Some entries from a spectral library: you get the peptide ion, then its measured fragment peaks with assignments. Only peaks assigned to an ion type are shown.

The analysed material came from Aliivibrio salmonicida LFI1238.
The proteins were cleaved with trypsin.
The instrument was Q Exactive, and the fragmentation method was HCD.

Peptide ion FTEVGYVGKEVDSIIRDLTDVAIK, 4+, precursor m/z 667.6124
183.113	17 <int. SI-H2O>
185.128	7 <int. AI>
186.124	20 <int. GK>
193.097	20 <int. GY-CO>
199.180	20 <int. II-CO>
201.123	37 <int. SI>
203.102	21 <int. TE-CO>
211.107	15 <int. EV-H2O>
213.087	12 <int. TE-H2O>
215.139	9 <int. LT>
221.092	17 <int. GY>
221.128	100 <a_2>
227.175	9 <int. II>
229.118	17 <int. EV>
231.097	37 <int. TE>
231.113	55 <b_2-H2O>
249.123	42 <b_2>
260.197	37 <y_2>
268.129	6 <int. EVG-H2O>
285.191	6 <int. VGK>
286.139	12 <int. EVG>
312.155	6 <int. TEV-H2O>
315.167	6 <int. GKE>
320.160	25 <int. VGY>
330.165	8 <int. TEV>
331.234	22 <y_3>
360.155	28 <b_3-H2O>
378.166	11 <b_3>
387.186	6 <int. TEVG>
414.234	7 <int. VGKE>
430.302	49 <y_4>
449.203	9 <int. EVGY>
624.683	6 <y_17 3+>
657.709	16 <y_18 3+>
672.398	27 <y_12 2+>
712.062	7 <y_19 3+>
729.912	10 <y_13 2+>
731.069	33 <y_20 3+>
764.092	25 <y_21 3+>
764.427	38 <y_21 3+ iso1>
779.446	11 <y_14 2+>
807.106	23 <y_22 3+>
807.440	44 <y_22 3+ iso1>
840.789	14 <y_23 3+>
843.968	20 <y_15 2+>
844.469	26 <y_15 2+ iso1>
856.468	7 <y_8-H2O>
908.016	8 <y_16 2+>
936.525	55 <y_17 2+>
986.060	22 <y_18 2+>
1096.099	16 <y_20 2+>
1343.795	6 <y_12>
ID confidence: high